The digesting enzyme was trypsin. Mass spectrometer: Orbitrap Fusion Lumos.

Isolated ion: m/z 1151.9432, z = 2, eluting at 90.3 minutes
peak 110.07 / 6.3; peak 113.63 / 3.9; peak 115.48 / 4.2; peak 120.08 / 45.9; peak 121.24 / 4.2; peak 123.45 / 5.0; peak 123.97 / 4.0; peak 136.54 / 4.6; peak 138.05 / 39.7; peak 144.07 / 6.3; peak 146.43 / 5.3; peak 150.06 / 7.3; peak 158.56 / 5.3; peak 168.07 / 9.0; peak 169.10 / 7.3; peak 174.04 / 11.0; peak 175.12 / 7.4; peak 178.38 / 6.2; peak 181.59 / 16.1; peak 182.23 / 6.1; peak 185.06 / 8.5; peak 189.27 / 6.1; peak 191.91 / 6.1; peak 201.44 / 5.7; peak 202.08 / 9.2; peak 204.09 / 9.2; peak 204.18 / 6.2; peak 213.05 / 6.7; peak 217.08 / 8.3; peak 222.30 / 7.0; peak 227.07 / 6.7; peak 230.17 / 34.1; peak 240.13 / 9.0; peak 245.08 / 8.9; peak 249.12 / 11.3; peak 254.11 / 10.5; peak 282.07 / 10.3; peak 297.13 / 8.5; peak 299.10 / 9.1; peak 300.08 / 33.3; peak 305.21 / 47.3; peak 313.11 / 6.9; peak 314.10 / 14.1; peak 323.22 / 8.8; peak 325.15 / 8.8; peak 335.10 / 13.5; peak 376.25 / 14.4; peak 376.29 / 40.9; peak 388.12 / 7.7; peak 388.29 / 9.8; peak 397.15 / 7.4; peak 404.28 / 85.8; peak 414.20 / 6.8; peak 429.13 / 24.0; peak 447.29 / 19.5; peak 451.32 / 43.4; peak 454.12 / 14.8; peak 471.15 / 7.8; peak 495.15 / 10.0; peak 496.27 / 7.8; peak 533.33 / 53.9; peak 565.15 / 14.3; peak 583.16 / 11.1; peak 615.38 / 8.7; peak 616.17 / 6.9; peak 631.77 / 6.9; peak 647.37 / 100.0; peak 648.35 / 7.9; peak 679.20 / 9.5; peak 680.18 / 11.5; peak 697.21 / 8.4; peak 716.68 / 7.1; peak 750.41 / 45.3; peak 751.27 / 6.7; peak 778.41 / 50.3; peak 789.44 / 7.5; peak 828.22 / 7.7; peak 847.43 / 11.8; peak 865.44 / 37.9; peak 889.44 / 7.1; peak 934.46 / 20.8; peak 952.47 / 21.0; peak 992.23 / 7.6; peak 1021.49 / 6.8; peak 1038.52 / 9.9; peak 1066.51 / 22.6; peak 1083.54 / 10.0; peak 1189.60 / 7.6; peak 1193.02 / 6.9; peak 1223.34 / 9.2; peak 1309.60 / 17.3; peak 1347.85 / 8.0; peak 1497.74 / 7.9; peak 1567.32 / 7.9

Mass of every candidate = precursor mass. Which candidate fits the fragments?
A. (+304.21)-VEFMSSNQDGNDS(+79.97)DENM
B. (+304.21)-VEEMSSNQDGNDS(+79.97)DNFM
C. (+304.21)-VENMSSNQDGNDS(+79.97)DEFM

Answer: C
The b and y ions that match come to 3 for A, 4 for B and 10 for C.

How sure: 0.99
Identified fragments: imm. F 120.08, y(1) 150.06, y(2) 297.13, cleaved tag 305.21, a(1) 376.29, b(1) 404.28, b(2) 533.33, b(3) 647.37, a(4) 750.41, b(4) 778.41, b(5)-H2O 847.43, b(5) 865.44, b(6)-H2O 934.46, b(6) 952.47, a(7) 1038.52, b(7) 1066.51, b(9) 1309.60